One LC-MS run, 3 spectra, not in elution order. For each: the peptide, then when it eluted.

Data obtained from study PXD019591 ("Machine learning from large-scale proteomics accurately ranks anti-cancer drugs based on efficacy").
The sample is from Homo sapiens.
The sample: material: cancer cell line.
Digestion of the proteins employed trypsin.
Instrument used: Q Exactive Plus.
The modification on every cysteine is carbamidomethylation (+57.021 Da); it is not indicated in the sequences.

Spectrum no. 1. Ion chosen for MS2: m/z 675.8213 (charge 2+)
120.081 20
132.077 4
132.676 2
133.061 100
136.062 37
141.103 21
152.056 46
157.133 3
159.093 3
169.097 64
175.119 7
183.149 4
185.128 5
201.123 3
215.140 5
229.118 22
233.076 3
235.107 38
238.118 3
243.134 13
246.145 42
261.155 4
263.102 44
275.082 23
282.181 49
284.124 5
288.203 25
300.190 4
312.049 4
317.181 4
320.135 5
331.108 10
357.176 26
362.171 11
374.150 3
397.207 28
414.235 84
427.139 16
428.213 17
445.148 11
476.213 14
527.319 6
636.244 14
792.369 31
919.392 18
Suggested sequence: DFVNCSTLPALN
P(correct): 99%
Fragment ions: 120.081 is F immonium, 133.061 is y1, 141.103 is internal PA-CO, 157.133 is internal AL-CO, 169.097 is internal PA, 185.128 is internal AL, 215.140 is internal TL, 229.118 is y2-NH3, 235.107 is a2, 246.145 is y2, 263.102 is b2, 275.082 is internal NC, 282.181 is internal LPA, 317.181 is y3, 362.171 is b3, 374.150 is internal VNC, 397.207 is y4-NH3, 414.235 is y4, 476.213 is b4, 527.319 is y5, 636.244 is b5, 919.392 is b8-H2O
Retention time: 62.4 min

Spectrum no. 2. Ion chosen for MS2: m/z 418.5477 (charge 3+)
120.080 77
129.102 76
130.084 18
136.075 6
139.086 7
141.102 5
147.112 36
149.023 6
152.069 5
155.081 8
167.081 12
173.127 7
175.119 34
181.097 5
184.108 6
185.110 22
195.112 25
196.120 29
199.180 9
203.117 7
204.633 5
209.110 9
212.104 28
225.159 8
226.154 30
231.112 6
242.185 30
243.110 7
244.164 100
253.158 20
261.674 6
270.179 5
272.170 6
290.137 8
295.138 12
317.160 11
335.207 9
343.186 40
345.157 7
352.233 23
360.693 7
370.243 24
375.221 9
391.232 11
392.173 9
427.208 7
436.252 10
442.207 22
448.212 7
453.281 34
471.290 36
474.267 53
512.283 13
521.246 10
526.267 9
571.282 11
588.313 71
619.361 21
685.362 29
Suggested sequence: KLQTPNT[Phospho]FPK
P(correct): 99%
Fragment ions: 120.080 is F immonium, 129.102 is y1-H2O, 130.084 is y1-NH3, 147.112 is y1, 184.108 is internal PN-CO, 196.120 is y3++, 212.104 is internal PN, 225.159 is b2-NH3, 226.154 is y2-H2O, 242.185 is b2, 244.164 is y2, 343.186 is y6-H3PO4++, 352.233 is b3-H2O, 370.243 is b3, 391.232 is y3, 392.173 is y6++, 453.281 is b4-H2O, 471.290 is b4, 474.267 is y4-H3PO4, 588.313 is y5-H3PO4, 685.362 is y6-H3PO4
Retention time: 36.9 min

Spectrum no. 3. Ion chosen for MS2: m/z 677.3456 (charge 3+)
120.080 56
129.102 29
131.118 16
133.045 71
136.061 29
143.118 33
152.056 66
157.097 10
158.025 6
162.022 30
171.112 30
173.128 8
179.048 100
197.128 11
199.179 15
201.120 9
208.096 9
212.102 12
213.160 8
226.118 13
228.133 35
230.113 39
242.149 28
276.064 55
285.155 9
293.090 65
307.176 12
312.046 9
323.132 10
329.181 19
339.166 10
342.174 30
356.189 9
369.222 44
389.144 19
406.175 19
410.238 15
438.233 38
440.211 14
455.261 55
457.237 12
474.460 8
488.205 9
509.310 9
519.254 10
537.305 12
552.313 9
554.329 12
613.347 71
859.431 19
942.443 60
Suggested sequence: AVGNIVTGDDIQTQVILNC
P(correct): 99%
Fragment ions: 129.102 is internal VG-CO, 143.118 is a2, 157.097 is internal VG, 171.112 is b2, 179.048 is y1, 212.102 is internal QT-H2O, 213.160 is internal IV, 228.133 is b3, 230.113 is internal QT, 242.149 is internal IQ, 276.064 is y2-NH3, 285.155 is internal GNI, 293.090 is y2, 329.181 is internal TQV, 342.174 is b4, 389.144 is y3-NH3, 406.175 is y3, 438.233 is b5-NH3, 455.261 is b5, 457.237 is internal QTQV, 519.254 is y4, 537.305 is b6-NH3, 554.329 is b6, 942.443 is b10
Retention time: 62.3 min